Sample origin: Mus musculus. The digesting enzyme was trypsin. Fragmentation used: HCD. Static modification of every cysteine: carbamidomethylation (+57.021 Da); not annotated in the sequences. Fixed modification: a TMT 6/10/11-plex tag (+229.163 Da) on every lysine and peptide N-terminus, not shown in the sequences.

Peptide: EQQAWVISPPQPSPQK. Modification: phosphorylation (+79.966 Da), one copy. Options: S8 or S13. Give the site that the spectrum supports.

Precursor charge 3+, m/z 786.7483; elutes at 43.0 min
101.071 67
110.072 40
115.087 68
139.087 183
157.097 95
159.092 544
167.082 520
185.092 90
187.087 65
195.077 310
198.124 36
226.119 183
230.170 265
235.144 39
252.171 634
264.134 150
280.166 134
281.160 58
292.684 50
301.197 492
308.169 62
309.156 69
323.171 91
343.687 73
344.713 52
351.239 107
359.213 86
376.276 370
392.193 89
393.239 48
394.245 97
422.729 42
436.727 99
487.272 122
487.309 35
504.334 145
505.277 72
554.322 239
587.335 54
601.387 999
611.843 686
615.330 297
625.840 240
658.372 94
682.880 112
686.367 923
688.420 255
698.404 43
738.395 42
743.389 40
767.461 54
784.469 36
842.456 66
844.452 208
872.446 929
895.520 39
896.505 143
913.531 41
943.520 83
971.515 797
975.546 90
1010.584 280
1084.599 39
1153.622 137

Agreement with y8++ at 554.322, y4 at 688.420 and y7 at 1010.584 is found for S8 but not for S13. Localized to S8: EQQAWVIS[+79.9663]PPQPSPQK.

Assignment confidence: 99%
Ion assignments:
101.071	imm Q
157.097	int(PS-CO)
159.092	imm W
167.082	int(PS-H2O)
185.092	int(PS)
198.124	int(PQ-CO)
226.119	int(PQ)
230.170	intact tag
292.684	y3-NH3++
301.197	y3++
323.171	int(PPQ)
344.713	y4++
359.213	b1
376.276	y1
393.239	y5++
487.272	b2
487.309	y2-NH3
504.334	y2
554.322	y8++
587.335	a3
601.387	y3
615.330	b3
658.372	a4
686.367	b4
688.420	y4
767.461	y5-H2O
844.452	a5
872.446	b5
895.520	y6-H2O
896.505	y6-NH3
913.531	y6
943.520	a6
971.515	b6
1010.584	y7
1084.599	b7
1153.622	b8-H3PO4